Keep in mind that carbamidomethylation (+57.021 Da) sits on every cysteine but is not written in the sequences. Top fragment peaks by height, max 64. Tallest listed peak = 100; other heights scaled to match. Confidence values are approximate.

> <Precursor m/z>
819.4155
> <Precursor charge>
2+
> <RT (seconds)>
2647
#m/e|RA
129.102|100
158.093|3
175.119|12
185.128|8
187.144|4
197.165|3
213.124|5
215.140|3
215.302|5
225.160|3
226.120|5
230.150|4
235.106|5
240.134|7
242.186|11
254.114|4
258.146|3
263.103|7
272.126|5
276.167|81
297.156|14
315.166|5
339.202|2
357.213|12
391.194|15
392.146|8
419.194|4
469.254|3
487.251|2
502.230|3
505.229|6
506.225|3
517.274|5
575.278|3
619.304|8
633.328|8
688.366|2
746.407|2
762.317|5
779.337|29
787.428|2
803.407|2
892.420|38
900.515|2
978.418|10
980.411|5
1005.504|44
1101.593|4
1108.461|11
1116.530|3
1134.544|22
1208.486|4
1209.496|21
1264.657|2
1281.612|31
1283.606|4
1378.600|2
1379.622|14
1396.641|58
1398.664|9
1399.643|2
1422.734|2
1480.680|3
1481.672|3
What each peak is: 276.167 y(2); 1396.641 y(11); 1005.504 y(8); 892.420 y(7); 1281.612 y(10); 779.337 y(6); 1134.544 y(9); 391.194 y(3); 1379.622 y(11)-NH3; 357.213 b(3); 175.119 y(1); 242.186 b(2); 392.146 int(DFE); 633.328 b(5); 619.304 y(5); 263.103 int(DF); 505.229 int(DFEL); 235.106 int(DF-CO); 158.093 y(1)-NH3; 502.230 int(LCLD); 506.225 y(4); 225.160 b(2)-NH3; 1116.530 y(9)-H2O; 746.407 b(6); 487.251 b(4)-NH3; 339.202 b(3)-H2O
Assignment: LKDFELLCLDDTR
Conf.: 0.99
Monoisotopic mass: 1636.8131 Da
Intensity explained: 60%
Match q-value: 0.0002
Species: Mus musculus
Residues whose order the peaks leave open: L1-K2
Likely also present: TISAYAELVISPSER (2+), giving 215.140 b(2); 575.278 y(5); 688.366 y(6); 787.428 y(7); 900.515 y(8)

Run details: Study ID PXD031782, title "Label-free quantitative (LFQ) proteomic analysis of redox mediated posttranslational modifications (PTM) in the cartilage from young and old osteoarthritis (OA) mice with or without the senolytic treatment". Biological source: Mus musculus. The study asks whether intra-articular senolytic treatment (UBX0101, a p53/MDM2 interaction inhibitor) changes oxidative post-translational modifications (advanced glycation and lipoxidation end products) and protein abundance in knee joint cartilage of young and aged mice with surgically induced osteoarthritis. Young (10 week) and aged (19 month) male mice received anterior cruciate ligament transection and then vehicle or UBX0101 injections, and cartilage proteins were analysed by label-free proteomics. Experimental condition: strain: C57BL/6; material: knee joint cartilage; health: osteoarthritis (anterior cruciate ligament transection). Protein digestion was performed with trypsin. Instrument of acquisition: Q Exactive HF.